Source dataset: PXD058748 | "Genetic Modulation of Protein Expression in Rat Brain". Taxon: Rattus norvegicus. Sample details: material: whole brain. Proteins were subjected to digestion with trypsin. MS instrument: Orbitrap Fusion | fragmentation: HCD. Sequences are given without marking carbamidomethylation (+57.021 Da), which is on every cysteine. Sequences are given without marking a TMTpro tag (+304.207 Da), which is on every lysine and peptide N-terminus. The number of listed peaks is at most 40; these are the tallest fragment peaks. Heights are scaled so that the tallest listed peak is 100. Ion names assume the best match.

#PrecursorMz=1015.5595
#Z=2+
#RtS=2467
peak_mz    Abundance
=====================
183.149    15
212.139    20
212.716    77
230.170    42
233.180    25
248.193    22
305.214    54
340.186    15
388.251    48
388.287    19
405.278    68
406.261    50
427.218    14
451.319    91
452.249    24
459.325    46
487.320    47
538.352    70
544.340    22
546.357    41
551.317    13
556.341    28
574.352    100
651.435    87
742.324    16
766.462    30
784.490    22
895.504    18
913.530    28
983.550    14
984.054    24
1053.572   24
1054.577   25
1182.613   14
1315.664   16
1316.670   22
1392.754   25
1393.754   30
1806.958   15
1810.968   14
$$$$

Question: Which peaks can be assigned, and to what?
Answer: {"y(1) +K": 451.319, "y(2) +S": 538.352, "y(3) +L": 651.435, "y(4) +D": 766.462, "y(5) +E": 895.504, "y(7) +SA": 1053.572, "y(8) +E": 1182.613, "y(10) +PI": 1392.754, "b(1) +M[Oxidation]": 452.249, "b(2) +V": 551.317, "b(2)-CH4SO": 487.320, "b(3)-CH4SO": 574.352, "b(5)-CH4SO": 784.490, "b(6)-CH4SO": 913.530, "b(10)-CH4SO": 1315.664, "precursor-CH4SO++": 983.550, "internal PIE": 340.186, "internal SPIE": 427.218, "tag ion": 305.214, "precursor-CH4SO++ M+1": 984.054, "y(7) M+1": 1054.577, "b(10)-CH4SO M+1": 1316.670, "y(10) M+1": 1393.754}

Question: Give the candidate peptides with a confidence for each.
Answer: M[Oxidation]VSPIESAEDLSK (90%)

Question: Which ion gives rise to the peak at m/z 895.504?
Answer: The peak at m/z 895.504 is assigned to y(5), which represents the last 5 residues (EDLSK), charge 1+.

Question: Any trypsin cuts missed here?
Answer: Missed sites: 0.